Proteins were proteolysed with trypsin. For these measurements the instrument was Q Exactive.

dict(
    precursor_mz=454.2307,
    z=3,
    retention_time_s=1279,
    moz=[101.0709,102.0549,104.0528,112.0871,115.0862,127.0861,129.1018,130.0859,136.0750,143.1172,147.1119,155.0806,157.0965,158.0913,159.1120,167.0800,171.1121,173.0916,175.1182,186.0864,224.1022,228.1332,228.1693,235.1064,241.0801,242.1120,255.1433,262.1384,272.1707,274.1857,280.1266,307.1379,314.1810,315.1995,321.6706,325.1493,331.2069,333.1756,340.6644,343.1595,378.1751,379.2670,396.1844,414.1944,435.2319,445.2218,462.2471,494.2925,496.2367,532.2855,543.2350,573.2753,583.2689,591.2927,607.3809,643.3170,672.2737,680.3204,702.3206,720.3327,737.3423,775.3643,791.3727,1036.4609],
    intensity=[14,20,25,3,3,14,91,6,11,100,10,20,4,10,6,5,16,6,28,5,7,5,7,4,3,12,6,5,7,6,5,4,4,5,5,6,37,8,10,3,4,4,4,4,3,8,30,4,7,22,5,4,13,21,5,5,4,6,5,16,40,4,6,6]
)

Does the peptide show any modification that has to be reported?
No, none.

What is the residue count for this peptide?
Residues: 13.

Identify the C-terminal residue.
R, that is, arginine.

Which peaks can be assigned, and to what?
y1: 175.1182
y2: 274.1857
y3: 331.2069
y4: 462.2471
y5: 591.2927
y6: 720.3327
y7: 791.3727
y7++: 396.1844
y10: 1036.4609
b2: 228.1693
y1-NH3: 158.0913
y3-NH3: 314.1810
y4-NH3: 445.2218
y5-H2O: 573.2753
y6-H2O: 702.3206
int. PGS-H2O: 224.1022
int. PGS: 242.1120
int. PGST: 343.1595
int. PGSTA: 414.1944
int. PGSTAE: 543.2350
E immonium: 102.0549
M immonium: 104.0528
R-NH3 immonium: 112.0871

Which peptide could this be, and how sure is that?
VKPGSTAEEMGVR, confident, 99%
Probable co-eluting peptide: GIGPSYADK (2+, m/z 454.23): y1 147.1119, b2 171.1121, b3 228.1332, y2 262.1384, y3 333.1756, y4 496.2367, y5 583.2689, y6 680.3204, y7 737.3423